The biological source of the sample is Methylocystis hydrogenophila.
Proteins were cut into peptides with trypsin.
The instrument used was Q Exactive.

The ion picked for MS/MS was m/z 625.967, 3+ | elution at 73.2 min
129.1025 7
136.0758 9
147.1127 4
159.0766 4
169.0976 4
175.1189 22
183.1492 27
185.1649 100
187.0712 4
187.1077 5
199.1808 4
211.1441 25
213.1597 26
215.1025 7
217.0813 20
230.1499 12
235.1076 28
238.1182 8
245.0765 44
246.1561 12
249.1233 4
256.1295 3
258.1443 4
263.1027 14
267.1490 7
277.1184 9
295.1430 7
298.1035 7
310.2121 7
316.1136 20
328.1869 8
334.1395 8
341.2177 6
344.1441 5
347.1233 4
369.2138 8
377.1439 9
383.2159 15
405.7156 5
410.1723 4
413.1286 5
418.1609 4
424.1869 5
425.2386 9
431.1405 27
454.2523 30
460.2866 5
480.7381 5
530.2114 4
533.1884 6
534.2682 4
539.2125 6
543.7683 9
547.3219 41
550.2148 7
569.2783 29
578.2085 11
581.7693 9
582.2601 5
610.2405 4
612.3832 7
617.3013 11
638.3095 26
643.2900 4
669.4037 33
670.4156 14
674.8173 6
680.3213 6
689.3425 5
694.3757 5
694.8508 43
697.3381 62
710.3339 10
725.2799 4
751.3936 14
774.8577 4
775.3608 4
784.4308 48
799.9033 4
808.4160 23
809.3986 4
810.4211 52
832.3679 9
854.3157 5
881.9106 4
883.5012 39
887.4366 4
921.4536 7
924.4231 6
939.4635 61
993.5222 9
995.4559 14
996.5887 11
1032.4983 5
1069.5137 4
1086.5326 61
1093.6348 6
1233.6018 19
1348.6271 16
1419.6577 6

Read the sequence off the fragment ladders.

Neutral mass 1874.879 Da (precursor m/z 625.967, 3+).

y fragments, read from the C-terminus, starting with one water and one proton (19.018):
y1 175.1189: +156.1011 = R
y2 246.1561: +71.0372 = A
y3 383.2159: +137.0598 = H
y4 454.2523: +71.0364 = A
y5 569.2783: +115.0260 = D
y6 697.3381: +128.0598 = Q
y7 810.4211: +113.0830 = L/I
y8 939.4635: +129.0424 = E
y9 1086.5326: +147.0691 = F
y10 1233.6018: +147.0692 = F
y11 1348.6271: +115.0253 = D
y12 1419.6577: +71.0306 = A
Whole peptide (MH+) minus the last y ion: 456.23 = an open gap

With a proton (1.007) as the starting point, the b ladder from the N-terminus reads:
b2 213.1597: +212.1524 = a gap (could be L/I + V, in either order)
b3 328.1869: +115.0272 = D
b 643.2900: +315.1031 = a gap (could be E + W, in either order)

From b 328.1869, y 1419.6577 and the neutral mass: 129.05 = E

Putting the steps together: <gap 212.1524>DEADFFELQDAHAR. This is not a full sequence. Leu and Ile weigh the same, so both are written L.

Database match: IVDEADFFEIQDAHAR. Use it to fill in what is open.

IV accounts for the 212.1524 gap (calc. 212.152).
The peptide's calculated mass is 1874.880 Da.

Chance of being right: 99%
Interpreted peaks:
y1+: 175.1189
y2+: 246.1561
y3+: 383.2159
y4+: 454.2523
y5+: 569.2783
y6+: 697.3381
y7+: 810.4211
y7++: 405.7156
y8+: 939.4635
y9+: 1086.5326
y9++: 543.7683
y10+: 1233.6018
y10++: 617.3013
y11+: 1348.6271
y11++: 674.8173
y12+: 1419.6577
y12++: 710.3339
y13++: 774.8577
y14++: 832.3679
y15++: 881.9106
b2+: 213.1597
b3+: 328.1869
b6+: 643.2900
y8-H2O+: 921.4536
y9-NH3+: 1069.5137
a2+: 185.1649
int(AD-CO): 159.0766
int(AD): 187.0712
int(VD-CO): 187.1077
int(VD): 215.1025
int(DE-CO): 217.0813
int(DF-CO): 235.1076
int(DE): 245.0765
int(FE-CO): 249.1233
int(DF): 263.1027
int(FF-CO): 267.1490
int(FE): 277.1184
int(FF): 295.1430
int(DEA-H2O): 298.1035
int(DEA): 316.1136
int(ADF): 334.1395
int(VDE): 344.1441
int(DFF): 410.1723
int(FFE): 424.1869
int(DEAD): 431.1405
int(DFFE): 539.2125
y13++ iso1: 775.3608